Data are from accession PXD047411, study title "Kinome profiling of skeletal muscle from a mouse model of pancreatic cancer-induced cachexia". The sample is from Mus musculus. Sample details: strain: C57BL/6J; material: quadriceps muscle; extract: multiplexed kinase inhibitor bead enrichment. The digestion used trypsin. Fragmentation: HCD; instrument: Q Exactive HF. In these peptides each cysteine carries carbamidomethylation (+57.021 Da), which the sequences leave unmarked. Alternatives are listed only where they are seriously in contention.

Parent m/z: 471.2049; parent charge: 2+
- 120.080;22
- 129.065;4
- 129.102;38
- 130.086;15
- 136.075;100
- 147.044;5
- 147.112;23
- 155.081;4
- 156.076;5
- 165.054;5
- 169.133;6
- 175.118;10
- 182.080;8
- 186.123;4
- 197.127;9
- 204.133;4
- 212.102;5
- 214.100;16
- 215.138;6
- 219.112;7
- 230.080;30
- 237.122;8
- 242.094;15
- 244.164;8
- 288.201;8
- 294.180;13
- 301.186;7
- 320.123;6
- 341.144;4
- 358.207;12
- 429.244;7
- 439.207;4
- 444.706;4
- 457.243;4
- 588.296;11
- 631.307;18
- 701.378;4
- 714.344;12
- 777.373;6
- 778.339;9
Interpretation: YM(ox)SSYFK
Confidence in the match: very strong
Modified residues: oxidation on M2
Chemical formula: C44H60N8O13S
Calculated mass: 940.4001 Da
Matched intensity: 53%
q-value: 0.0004
Source protein: Nebulin (Neb, A0A571BF58)
Location: 5702-5708
Organism: Mus musculus
Observed mass: 940.395 Da
Order not fixed by the main ion series: none
Assignments: 147.112 (y1) | 294.180 (y2) | 457.243 (y3) | 631.307 (y5) | 778.339 (y6) | 129.102 (y1-H2O) | 130.086 (y1-NH3) | 714.344 (y6-CH4SO) | 439.207 (precursor-CH4SO²⁺) | 120.080 (F immonium) | 136.075 (Y immonium)